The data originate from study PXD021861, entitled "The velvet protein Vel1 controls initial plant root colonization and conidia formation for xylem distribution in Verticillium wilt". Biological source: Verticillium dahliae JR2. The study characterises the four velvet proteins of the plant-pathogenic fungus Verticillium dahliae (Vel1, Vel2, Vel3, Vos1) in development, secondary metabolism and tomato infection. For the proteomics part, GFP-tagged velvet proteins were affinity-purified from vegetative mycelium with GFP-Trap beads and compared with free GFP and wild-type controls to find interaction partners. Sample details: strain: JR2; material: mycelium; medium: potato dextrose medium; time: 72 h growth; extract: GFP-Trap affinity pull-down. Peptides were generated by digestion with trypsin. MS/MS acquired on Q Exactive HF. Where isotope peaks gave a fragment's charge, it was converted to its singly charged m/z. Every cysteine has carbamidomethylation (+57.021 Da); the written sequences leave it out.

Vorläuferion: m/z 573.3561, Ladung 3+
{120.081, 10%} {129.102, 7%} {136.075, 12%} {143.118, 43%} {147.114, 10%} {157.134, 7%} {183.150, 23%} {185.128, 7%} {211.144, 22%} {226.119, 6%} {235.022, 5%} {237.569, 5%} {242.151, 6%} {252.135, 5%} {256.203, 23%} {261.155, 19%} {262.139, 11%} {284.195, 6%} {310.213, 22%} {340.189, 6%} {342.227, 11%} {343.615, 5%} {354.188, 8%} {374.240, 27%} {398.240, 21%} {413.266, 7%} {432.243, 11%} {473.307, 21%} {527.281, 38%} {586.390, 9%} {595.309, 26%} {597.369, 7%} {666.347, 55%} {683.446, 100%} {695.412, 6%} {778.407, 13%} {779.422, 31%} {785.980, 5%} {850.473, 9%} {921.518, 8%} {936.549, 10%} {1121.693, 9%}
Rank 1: LQNKLPLEVPIVIGGK [99%]
Mass error: -2.2 ppm
Explained intensity: 38%
Bond coverage: 9 of 15
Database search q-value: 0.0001
Assignments:
147.114 y1+
261.155 y3+
374.240 y4+
473.307 y5+
586.390 y6+
683.446 y7+
342.227 y7++
1121.693 y11+
242.151 b2+
597.369 b5+
936.549 b8+
129.102 y1-H2O+
310.213 internal-VPI
340.189 internal-PLE